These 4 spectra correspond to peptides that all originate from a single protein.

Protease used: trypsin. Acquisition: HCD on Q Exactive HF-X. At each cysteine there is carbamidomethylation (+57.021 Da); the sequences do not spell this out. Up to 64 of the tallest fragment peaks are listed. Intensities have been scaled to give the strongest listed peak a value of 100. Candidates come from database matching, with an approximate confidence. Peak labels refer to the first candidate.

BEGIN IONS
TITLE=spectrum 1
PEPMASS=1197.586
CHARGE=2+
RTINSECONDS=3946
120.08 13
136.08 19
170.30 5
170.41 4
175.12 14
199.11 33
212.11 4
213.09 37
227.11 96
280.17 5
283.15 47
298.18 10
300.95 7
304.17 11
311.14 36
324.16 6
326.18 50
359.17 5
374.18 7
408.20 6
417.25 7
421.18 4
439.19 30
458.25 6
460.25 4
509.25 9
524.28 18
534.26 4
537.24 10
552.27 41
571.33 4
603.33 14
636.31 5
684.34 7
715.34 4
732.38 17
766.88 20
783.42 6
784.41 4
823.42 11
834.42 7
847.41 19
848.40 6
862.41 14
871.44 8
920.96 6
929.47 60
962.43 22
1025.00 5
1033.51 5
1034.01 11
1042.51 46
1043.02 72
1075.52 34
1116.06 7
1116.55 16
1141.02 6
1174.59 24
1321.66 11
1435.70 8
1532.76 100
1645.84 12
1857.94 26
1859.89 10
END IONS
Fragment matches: y1 +R (175.12) | y2 +E (304.17) | y3 +I (417.25) | y4 +W (603.33) | y5 +E (732.38) | y6 +D (847.41) | y7 +D (962.43) | y8 +I (1075.52) | y9 +V (1174.59) | y10 +F (1321.66) | y11 +N (1435.70) | y12 +P (1532.76) | y12^2 (766.88) | y13 +L (1645.84) | y13^2 (823.42) | y15^2 +PD (929.47) | y17^2 +PE (1042.51) | y18^2 +F (1116.06) | b2 +YF (311.14) | b3 +P (408.20) | b4 +E (537.24) | b7 +PDL (862.41) | y5-NH3 (715.34) | y15-NH3^2 (920.96) | y17-H2O^2 (1033.51) | y17-NH3^2 (1034.01) | a2 (283.15) | a4 (509.25) | a7 (834.42) | int PE-CO (199.11) | int PN (212.11) | int PD (213.09) | int PE (227.11) | int PEP (324.16) | int PDL (326.18) | int PNF (359.17) | int FPE (374.18) | int PEPD (439.19) | int PNFV (458.25) | int PEPDL (552.27) | int PDLPNF (684.34) | immonium F (120.08) | immonium Y (136.08) | y17^2 isotope (1043.02) | y18^2 isotope (1116.55)
First choice: YFPEPDLPNFVIDDEWIER, probability 0.99

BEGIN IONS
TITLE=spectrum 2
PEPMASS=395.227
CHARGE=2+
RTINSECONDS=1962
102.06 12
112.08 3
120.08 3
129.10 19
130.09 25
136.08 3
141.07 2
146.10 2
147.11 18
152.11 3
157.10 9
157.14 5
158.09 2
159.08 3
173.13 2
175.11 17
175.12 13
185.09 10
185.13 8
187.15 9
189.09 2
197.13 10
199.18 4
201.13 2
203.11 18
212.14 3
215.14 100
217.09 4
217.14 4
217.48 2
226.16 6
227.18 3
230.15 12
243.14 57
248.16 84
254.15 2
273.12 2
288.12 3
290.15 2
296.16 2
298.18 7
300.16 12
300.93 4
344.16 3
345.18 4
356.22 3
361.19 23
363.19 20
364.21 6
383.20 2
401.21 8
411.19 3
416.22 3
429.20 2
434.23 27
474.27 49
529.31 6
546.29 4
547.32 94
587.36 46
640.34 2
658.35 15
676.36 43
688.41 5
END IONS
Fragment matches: y1 +K (147.11) | y2 +T (248.16) | y3 +D (363.19) | y4 +A (434.23) | y5 +L (547.32) | y6 +E (676.36) | b2 +LE (243.14) | b3 +L (356.22) | y1-H2O (129.10) | y1-NH3 (130.09) | y2-H2O (230.15) | y3-H2O (345.18) | y4-H2O (416.22) | y5-H2O (529.31) | y6-H2O (658.35) | a2 (215.14) | int LA-CO (157.14) | int LA (185.13) | int DT-CO (189.09) | int DT (217.09) | int ADT (288.12) | int LAD (300.16) | int LADT (401.21) | int ELAD (429.20) | immonium E (102.06)
First choice: LELADTK, probability 0.99
Further peaks fit a co-eluting peptide: TTILADR (2+), giving y1 (175.12) | b2 (203.11) | y2 (290.15) | y3 (361.19) | y4 (474.27) | y5 (587.36) | y6 (688.41)

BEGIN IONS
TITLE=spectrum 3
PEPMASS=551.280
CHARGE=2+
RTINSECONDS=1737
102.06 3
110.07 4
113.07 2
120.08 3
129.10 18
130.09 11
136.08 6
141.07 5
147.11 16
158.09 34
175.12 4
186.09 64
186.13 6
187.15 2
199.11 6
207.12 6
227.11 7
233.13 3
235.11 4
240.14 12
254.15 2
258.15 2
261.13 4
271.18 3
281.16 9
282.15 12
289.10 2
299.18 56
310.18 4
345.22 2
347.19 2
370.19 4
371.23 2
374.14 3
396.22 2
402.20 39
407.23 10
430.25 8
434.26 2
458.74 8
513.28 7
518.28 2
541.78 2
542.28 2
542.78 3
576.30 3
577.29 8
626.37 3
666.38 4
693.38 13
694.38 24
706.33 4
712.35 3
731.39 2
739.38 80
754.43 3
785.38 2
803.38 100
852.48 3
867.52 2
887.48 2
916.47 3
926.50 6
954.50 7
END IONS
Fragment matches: y1 +R (175.12) | y4 +PAS (430.25) | y5 +M(+15.99) (577.29) | y6 +E (706.33) | y7 +P (803.38) | y7^2 (402.20) | y8 +I (916.47) | y8^2 (458.74) | b2 +NA (186.09) | b3 +I (299.18) | y5-CH4SO (513.28) | y7-CH4SO (739.38) | y7-H2O (785.38) | y7-CH4SO^2 (370.19) | b3-H2O (281.16) | b3-NH3 (282.15) | a2 (158.09) | a3 (271.18) | int PE-CO (199.11) | int PE (227.11) | int PEM(+15.99) (374.14) | immonium E (102.06)
First choice: NAIPEM(+15.99)PASR, probability 0.99

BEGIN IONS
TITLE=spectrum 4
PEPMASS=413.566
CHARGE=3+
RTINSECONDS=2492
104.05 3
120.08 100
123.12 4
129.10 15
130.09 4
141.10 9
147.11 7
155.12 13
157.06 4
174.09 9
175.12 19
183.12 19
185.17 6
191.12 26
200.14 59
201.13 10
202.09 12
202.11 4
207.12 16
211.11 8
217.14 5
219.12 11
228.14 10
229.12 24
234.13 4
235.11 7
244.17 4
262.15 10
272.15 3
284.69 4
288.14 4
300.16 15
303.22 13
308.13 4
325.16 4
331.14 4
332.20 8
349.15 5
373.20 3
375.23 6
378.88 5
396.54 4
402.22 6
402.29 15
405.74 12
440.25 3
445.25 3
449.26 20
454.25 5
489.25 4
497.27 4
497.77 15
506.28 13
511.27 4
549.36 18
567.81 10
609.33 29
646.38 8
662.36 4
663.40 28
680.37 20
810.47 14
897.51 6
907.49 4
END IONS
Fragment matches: y1 +R (175.12) | y2 +K (303.22) | y3 +V (402.29) | y4 +F (549.36) | y5 +N (663.40) | y5^2 (332.20) | y6 +F (810.47) | y6^2 (405.74) | y7 +S (897.51) | y7^2 (449.26) | y8^2 +N (506.28) | b2 +NL (228.14) | y5-NH3 (646.38) | y7-H2O^2 (440.25) | y8-H2O^2 (497.27) | y8-NH3^2 (497.77) | b2-NH3 (211.11) | b3-NH3 (325.16) | a2 (200.14) | int NS-CO (174.09) | int NS (202.09) | int SF-CO (207.12) | int SF (235.11) | int NSF-H2O (331.14) | int NSF (349.15) | immonium F (120.08)
First choice: NLNSFNFVKR, probability 0.99

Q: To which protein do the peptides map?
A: Aspartyl/glutamyl-tRNA(Asn/Gln) amidotransferase subunit B (gatB, A0A2R7ZYQ8, Carnobacterium divergens).

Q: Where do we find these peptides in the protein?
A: NLNSFNFVKR (214-223), YFPEPDLPNFVIDDEWIER (270-288), NAIPEMPASR (291-300), LELADTK (358-364).

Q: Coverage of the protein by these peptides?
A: The covered part amounts to 46 of 476 residues (10%).